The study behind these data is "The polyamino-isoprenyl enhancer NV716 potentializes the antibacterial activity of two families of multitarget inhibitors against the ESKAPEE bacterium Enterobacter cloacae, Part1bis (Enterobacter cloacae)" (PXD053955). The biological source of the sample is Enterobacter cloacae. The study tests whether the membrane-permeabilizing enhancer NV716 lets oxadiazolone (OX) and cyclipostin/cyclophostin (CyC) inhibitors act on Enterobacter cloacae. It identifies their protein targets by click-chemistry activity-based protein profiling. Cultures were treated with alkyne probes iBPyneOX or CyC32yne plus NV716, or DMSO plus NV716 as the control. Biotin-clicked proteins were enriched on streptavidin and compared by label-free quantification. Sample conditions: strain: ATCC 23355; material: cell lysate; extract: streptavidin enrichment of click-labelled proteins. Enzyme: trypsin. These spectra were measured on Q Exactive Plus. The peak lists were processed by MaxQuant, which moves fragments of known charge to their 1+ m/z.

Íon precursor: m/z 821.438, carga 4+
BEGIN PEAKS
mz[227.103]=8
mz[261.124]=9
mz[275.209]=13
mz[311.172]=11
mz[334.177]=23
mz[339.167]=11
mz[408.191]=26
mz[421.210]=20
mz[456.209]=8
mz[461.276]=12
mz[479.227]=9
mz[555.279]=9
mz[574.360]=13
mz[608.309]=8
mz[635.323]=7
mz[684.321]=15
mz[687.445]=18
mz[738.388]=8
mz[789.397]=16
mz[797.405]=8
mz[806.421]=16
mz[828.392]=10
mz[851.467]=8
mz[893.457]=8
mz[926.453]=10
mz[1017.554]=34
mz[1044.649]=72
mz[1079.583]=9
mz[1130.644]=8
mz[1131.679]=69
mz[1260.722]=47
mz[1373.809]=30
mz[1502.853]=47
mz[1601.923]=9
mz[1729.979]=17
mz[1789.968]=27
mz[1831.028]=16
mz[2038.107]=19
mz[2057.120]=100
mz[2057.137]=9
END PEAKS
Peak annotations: 275.209: y2 +KK, 461.276: y4 +AD, 574.360: y5 +L, 687.445: y6 +L, 1044.649: y9 +PFI, 1131.679: y10 +S, 1260.722: y11 +E, 1373.809: y12 +L, 1502.853: y13 +E, 1601.923: y14 +V, 1729.979: y16 +GA, 1831.028: y17 +T, 2057.120: y19 +PE, 334.177: b3 +GYL, 421.210: b4 +S, 828.392: b7 +PYF, 227.103: int(PE), 261.124: int(PY), 408.191: int(PYF), 456.209: int(PETGA), 555.279: int(PETGAV), 635.323: int(PYFIN), 806.421: int(PYFINK(carb))
Hits:
- GYLSPYFINK(carb)PETGAVELESPFILLADKK 0.85
PTMs: carbamylation on K10
Monoisotopic mass: 3281.7224 Da
Matched intensity: 73%
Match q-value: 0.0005
Precursor neutral mass: 3281.723 Da
Order not fixed by the main ion series: G1-L3, P5-F7, I8-K10, P11-E12, G14-A15, P21-I23, A26-D27